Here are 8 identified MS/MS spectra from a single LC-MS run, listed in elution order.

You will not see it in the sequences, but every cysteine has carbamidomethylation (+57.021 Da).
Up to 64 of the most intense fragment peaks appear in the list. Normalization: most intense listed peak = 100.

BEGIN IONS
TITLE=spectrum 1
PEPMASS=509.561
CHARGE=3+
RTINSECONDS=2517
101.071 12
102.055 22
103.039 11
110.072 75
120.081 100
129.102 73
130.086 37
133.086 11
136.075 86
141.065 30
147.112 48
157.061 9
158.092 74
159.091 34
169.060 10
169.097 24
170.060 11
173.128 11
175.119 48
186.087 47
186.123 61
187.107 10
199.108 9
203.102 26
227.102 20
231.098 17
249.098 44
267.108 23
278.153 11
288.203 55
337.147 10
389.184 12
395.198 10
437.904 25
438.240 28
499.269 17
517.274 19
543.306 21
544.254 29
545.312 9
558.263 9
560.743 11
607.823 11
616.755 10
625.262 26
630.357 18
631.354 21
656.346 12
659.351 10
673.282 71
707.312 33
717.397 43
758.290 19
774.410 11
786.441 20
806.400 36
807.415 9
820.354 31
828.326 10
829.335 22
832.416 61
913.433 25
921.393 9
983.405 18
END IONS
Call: TREGNDFYHEMK
Confidence: confident
Explained intensity: 40%
Cleavages seen: 7 of 11
Ion assignments: 147.11 is y1 +K, 278.15 is y2 +M, 544.25 is y4 +HE, 707.31 is y5 +Y, 558.26 is b5, 673.28 is b6 +D, 337.15 is b6^2, 820.35 is b7 +F, 983.41 is b8 +Y, 560.74 is b9^2 +H, 625.26 is b10^2 +E, 129.10 is y1-H2O, 130.09 is y1-NH3, 389.18 is y3-H2O, 616.76 is b10-NH3^2, 102.06 is immonium E, 110.07 is immonium H, 120.08 is immonium F, 136.08 is immonium Y

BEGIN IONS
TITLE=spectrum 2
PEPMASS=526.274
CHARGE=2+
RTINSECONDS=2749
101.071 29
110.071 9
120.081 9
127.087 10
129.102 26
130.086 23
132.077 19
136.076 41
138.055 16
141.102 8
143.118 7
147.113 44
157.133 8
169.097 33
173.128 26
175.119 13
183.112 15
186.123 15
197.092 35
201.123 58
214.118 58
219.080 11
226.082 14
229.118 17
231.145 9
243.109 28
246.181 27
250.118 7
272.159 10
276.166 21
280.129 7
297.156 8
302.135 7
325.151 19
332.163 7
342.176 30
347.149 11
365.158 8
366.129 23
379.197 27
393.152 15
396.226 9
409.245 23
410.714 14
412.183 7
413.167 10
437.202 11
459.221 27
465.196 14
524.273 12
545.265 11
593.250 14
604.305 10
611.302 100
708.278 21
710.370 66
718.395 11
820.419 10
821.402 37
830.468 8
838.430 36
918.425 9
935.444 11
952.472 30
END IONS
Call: VNQVSDYVK
Confidence: confident
Explained intensity: 58%
Cleavages seen: 8 of 8
Ion assignments: 147.11 is y1 +K, 246.18 is y2 +V, 409.25 is y3 +Y, 524.27 is y4 +D, 611.30 is y5 +S, 710.37 is y6 +V, 838.43 is y7 +Q, 952.47 is y8 +N, 214.12 is b2 +VN, 342.18 is b3 +Q, 129.10 is y1-H2O, 130.09 is y1-NH3, 820.42 is y7-H2O, 821.40 is y7-NH3, 410.71 is y7-H2O^2, 935.44 is y8-NH3, 197.09 is b2-NH3, 325.15 is b3-NH3, 186.12 is a2, 243.11 is internal-NQ, 302.14 is internal-VSD, 366.13 is internal-SDY, 465.20 is internal-VSDY, 101.07 is immonium Q, 136.08 is immonium Y

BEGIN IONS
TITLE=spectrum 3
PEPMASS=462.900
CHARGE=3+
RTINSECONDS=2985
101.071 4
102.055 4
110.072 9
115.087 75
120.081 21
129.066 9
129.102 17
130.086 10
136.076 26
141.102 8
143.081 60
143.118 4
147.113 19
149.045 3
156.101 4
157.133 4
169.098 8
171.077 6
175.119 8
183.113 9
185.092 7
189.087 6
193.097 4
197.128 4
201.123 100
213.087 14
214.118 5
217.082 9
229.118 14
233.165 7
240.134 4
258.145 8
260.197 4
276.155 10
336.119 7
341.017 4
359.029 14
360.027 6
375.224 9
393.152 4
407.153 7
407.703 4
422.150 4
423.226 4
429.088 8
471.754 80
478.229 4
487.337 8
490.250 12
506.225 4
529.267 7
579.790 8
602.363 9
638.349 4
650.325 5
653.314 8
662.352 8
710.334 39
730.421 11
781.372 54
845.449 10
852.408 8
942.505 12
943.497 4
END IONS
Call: DLTDPDQDALRK
Confidence: confident
Explained intensity: 36%
Cleavages seen: 8 of 11
Ion assignments: 147.11 is y1 +K, 487.34 is y4 +ALR, 602.36 is y5 +D, 730.42 is y6 +Q, 845.45 is y7 +D, 423.23 is y7^2, 942.51 is y8 +P, 471.75 is y8^2, 529.27 is y9^2 +D, 579.79 is y10^2 +T, 229.12 is b2 +DL, 129.10 is y1-H2O, 130.09 is y1-NH3, 201.12 is a2, 101.07 is immonium Q

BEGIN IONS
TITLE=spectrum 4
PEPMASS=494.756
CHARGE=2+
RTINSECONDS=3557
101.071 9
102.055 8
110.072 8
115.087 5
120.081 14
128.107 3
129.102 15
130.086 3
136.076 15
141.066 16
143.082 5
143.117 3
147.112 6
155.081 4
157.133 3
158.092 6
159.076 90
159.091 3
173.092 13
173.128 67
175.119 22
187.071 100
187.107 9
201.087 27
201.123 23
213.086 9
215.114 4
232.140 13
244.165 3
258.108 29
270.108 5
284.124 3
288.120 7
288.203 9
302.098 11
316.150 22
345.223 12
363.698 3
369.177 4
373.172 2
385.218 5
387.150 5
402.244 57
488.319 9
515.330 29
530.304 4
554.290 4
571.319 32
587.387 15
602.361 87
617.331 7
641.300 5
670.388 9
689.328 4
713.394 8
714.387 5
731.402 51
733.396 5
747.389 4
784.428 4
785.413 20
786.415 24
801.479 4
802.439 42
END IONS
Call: DAAESLGLGR
Confidence: confident
Explained intensity: 71%
Cleavages seen: 8 of 9
Ion assignments: 175.12 is y1 +R, 232.14 is y2 +G, 345.22 is y3 +L, 402.24 is y4 +G, 515.33 is y5 +L, 602.36 is y6 +S, 731.40 is y7 +E, 802.44 is y8 +A, 187.07 is b2 +DA, 258.11 is b3 +A, 387.15 is b4 +E, 158.09 is y1-NH3, 215.11 is y2-NH3, 385.22 is y4-NH3, 713.39 is y7-H2O, 784.43 is y8-H2O, 785.41 is y8-NH3, 159.08 is a2, 115.09 is internal-AA-CO, 143.08 is internal-AA, 173.09 is internal-AE-CO, 173.13 is internal-SL-CO, 201.09 is internal-AE, 201.12 is internal-SL, 270.11 is internal-AES-H2O, 288.12 is internal-AES, 102.06 is immonium E

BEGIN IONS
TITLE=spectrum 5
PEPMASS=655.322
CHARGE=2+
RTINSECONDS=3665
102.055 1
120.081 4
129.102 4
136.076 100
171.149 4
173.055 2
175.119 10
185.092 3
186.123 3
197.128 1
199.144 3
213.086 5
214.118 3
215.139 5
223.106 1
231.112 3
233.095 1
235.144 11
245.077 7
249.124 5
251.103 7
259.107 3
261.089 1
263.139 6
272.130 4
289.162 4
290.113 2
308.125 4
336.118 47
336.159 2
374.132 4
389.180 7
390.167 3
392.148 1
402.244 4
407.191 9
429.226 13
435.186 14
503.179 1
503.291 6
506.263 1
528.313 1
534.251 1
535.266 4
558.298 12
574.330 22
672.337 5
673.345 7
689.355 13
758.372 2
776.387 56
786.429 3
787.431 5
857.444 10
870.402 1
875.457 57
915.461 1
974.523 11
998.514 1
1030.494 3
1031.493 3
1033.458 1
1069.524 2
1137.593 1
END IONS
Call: GDYVVSDATLNR
Confidence: confident
Explained intensity: 77%
Cleavages seen: 10 of 11
Ion assignments: 175.12 is y1 +R, 289.16 is y2 +N, 402.24 is y3 +L, 503.29 is y4 +T, 574.33 is y5 +A, 689.36 is y6 +D, 776.39 is y7 +S, 875.46 is y8 +V, 974.52 is y9 +V, 1137.59 is y10 +Y, 173.06 is b2 +GD, 336.12 is b3 +Y, 435.19 is b4 +V, 534.25 is b5 +V, 758.37 is y7-H2O, 857.44 is y8-H2O, 429.23 is y8-H2O^2, 308.13 is a3, 407.19 is a4, 506.26 is a5, 171.15 is internal-VV-CO, 197.13 is internal-TL-H2O, 199.14 is internal-VV, 215.14 is internal-TL, 235.14 is internal-YV-CO, 263.14 is internal-YV, 136.08 is immonium Y

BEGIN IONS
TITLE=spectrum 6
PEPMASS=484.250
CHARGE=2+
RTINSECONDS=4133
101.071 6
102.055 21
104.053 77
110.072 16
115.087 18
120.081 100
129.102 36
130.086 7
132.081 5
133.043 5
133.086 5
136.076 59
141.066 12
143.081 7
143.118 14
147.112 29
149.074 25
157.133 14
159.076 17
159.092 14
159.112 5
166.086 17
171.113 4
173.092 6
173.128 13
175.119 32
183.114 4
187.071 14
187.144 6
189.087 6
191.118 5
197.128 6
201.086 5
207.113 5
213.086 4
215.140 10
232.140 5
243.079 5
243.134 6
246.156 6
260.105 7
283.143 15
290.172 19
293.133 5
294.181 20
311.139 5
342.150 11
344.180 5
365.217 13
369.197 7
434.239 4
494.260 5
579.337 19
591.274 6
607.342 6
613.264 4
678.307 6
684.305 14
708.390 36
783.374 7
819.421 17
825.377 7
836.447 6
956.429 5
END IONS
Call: MQTLEAFK
Confidence: confident
Explained intensity: 44%
Cleavages seen: 7 of 7
Ion assignments: 147.11 is y1 +K, 294.18 is y2 +F, 365.22 is y3 +A, 494.26 is y4 +E, 607.34 is y5 +L, 708.39 is y6 +T, 836.45 is y7 +Q, 260.11 is b2 +MQ, 129.10 is y1-H2O, 130.09 is y1-NH3, 819.42 is y7-NH3, 243.08 is b2-NH3, 344.18 is internal-TLE, 101.07 is immonium Q, 102.06 is immonium E, 104.05 is immonium M, 120.08 is immonium F

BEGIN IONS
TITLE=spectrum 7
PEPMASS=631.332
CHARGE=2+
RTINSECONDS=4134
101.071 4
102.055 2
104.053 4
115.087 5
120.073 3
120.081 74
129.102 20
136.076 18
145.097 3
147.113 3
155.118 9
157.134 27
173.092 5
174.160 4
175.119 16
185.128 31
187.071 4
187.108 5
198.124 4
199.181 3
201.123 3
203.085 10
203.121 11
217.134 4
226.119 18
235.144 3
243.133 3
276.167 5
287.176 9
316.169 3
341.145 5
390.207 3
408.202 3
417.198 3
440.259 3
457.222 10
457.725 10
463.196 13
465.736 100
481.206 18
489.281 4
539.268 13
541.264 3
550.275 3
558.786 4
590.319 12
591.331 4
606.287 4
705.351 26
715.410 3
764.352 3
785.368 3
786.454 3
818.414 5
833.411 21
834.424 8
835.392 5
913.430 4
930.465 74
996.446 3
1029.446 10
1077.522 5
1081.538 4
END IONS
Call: ALFPQDTVQSR
Confidence: confident
Explained intensity: 66%
Cleavages seen: 8 of 10
Ion assignments: 175.12 is y1 +R, 390.21 is y3 +QS, 489.28 is y4 +V, 590.32 is y5 +T, 705.35 is y6 +D, 833.41 is y7 +Q, 930.47 is y8 +P, 465.74 is y8^2, 1077.52 is y9 +F, 539.27 is y9^2, 185.13 is b2 +AL, 408.20 is y7-H2O^2, 913.43 is y8-NH3, 457.22 is y8-NH3^2, 157.13 is a2, 198.12 is internal-PQ-CO, 201.12 is internal-TV, 226.12 is internal-PQ, 341.15 is internal-PQD, 541.26 is internal-PQDTV, 101.07 is immonium Q, 120.08 is immonium F, 457.73 is y8-NH3^2+i

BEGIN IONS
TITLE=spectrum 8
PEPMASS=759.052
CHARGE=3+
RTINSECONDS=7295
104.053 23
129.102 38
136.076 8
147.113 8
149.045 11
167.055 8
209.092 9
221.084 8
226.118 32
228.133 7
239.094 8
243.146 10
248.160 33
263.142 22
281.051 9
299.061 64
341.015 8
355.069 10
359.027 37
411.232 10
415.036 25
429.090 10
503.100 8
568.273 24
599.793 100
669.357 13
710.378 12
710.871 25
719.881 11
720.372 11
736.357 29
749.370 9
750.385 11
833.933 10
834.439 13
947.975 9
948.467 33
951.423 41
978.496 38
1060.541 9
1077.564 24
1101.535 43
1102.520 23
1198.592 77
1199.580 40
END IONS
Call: NKPAPQNLDVPPYMFLSDTK
Confidence: probable
Explained intensity: 55%
Cleavages seen: 9 of 19
Ion assignments: 147.11 is y1 +K, 248.16 is y2 +T, 710.38 is y6, 1101.54 is y9 +PYM, 1198.59 is y10 +P, 599.79 is y10^2, 243.15 is b2 +NK, 411.23 is b4 +PA, 750.39 is b7 +PQN, 978.50 is b9 +LD, 1077.56 is b10 +V, 129.10 is y1-H2O, 226.12 is b2-NH3, 1060.54 is b10-NH3, 947.98 is b17-H2O^2, 948.47 is b17-NH3^2, 228.13 is internal-NL, 568.27 is internal-PQNLD, 749.37 is internal-PPYMFL, 104.05 is immonium M, 136.08 is immonium Y

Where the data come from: The digest was prepared with trypsin. Run on Q Exactive HF, fragmented with HCD.